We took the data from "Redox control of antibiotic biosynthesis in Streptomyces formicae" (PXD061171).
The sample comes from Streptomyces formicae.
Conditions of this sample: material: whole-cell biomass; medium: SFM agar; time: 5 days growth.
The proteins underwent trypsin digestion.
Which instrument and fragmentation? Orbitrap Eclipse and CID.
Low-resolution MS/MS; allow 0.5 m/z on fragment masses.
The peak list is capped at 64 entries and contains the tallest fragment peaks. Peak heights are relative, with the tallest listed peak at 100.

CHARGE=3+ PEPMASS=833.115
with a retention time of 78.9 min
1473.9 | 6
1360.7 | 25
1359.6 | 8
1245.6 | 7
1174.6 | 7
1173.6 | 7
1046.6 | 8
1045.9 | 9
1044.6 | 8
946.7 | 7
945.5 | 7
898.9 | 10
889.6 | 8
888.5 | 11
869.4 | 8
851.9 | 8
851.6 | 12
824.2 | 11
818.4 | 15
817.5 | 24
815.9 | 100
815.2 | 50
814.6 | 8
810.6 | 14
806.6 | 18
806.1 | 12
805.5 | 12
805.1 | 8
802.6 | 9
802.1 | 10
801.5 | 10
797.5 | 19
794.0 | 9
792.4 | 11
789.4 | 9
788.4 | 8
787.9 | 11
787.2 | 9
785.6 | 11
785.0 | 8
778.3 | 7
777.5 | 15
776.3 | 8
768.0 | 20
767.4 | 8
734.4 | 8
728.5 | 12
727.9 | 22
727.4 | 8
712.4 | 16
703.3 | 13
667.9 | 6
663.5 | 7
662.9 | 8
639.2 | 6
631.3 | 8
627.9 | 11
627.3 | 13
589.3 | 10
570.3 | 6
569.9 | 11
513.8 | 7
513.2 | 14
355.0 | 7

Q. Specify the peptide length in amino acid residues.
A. Length: 21 residues.

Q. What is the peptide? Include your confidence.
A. {"(+304.21)-VAGVADAHLDAEVENITVVDR": "99%"}

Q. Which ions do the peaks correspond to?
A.
| m/z | ion |
|---|---|
| 589.3 | y5 |
| 945.5 | y8 |
| 1044.6 | y9 |
| 1173.6 | y10 |
| 1359.6 | y12 |
| 805.5 | y14 2+ |
| 631.3 | b4 |
| 817.5 | b6 |
| 888.5 | b7 |
| 513.2 | b8 2+ |
| 569.9 | b9 2+ |
| 627.3 | b10 2+ |
| 662.9 | b11 2+ |
| 727.4 | b12 2+ |
| 768.0 | b13-H2O 2+ |
| 789.4 | a6 |
| 898.9 | y16 2+ or b15 2+ |
| 818.4 | b6 13C |

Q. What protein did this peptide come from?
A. Putative ABC transporter integral membrane protein (KY5_0390, A0A291Q1M7), residues 86 to 106.

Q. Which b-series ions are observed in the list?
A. b4, b6, b7, b8, b9, b10, b11 and b12.

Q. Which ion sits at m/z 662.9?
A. The ion observed at m/z 662.9 is b11 2+. It represents the first 11 residues (VAGVADAHLDA), charge 2+.

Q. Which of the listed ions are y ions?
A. y5, y8, y9, y10, y12 and y14.